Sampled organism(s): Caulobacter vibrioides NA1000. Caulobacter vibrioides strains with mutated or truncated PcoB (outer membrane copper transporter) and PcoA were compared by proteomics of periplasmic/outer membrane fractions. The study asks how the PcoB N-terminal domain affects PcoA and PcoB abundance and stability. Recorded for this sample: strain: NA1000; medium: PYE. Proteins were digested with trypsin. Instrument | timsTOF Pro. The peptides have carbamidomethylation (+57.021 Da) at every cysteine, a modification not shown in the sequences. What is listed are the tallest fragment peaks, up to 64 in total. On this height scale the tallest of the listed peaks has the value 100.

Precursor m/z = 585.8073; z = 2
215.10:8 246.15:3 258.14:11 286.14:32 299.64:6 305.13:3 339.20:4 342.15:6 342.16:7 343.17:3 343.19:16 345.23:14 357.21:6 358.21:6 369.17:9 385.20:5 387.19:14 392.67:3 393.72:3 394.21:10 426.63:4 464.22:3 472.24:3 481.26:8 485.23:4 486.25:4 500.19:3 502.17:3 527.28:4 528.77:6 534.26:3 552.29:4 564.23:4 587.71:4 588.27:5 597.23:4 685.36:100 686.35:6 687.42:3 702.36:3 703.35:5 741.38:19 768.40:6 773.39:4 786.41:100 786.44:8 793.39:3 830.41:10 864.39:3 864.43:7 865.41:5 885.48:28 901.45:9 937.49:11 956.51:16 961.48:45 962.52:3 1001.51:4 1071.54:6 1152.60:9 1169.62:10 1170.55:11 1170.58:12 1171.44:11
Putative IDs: {"VDAVTPQDVAR": "very high, 99%"}
Calculated mass: 1169.6041 Da; Precursor error: -3.4 ppm; Matched intensity: 52%; Backbone bonds with an ion: 7 of 10; Source protein: Zinc protease (CCNA_03509, A0A0H3CBS2); Residues: 377-387; Organism: Caulobacter vibrioides; Order taken from the database: P6-D8, A10-R11
Annotation:
215.10 8 b2
246.15 3 y2
258.14 11 a3
286.14 32 b3
299.64 6 ?
305.13 3 ?
339.20 4 ?
342.15 6 ?
342.16 7 ?
343.17 3 ?
343.19 16 y6++
345.23 14 y3
357.21 6 ?
358.21 6 ?
369.17 9 ?
385.20 5 b4
387.19 14 internal DAVT
392.67 3 ?
393.72 3 ?
394.21 10 ?
426.63 4 ?
464.22 3 ?
472.24 3 ?
481.26 8 ?
485.23 4 ?
486.25 4 b5
500.19 3 ?
502.17 3 ?
527.28 4 ?
528.77 6 ?
534.26 3 ?
552.29 4 ?
564.23 4 ?
587.71 4 ?
588.27 5 ?
597.23 4 ?
685.36 100 y6
686.35 6 ?
687.42 3 ?
702.36 3 ?
703.35 5 ?
741.38 19 ?
768.40 6 y7-H2O
773.39 4 ?
786.41 100 y7
786.44 8 ?
793.39 3 ?
830.41 10 ?
864.39 3 ?
864.43 7 ?
865.41 5 ?
885.48 28 y8
901.45 9 ?
937.49 11 ?
956.51 16 y9
961.48 45 ?
962.52 3 ?
1001.51 4 ?
1071.54 6 y10
1152.60 9 ?
1169.62 10 ?
1170.55 11 ?
1170.58 12 ?
1171.44 11 ?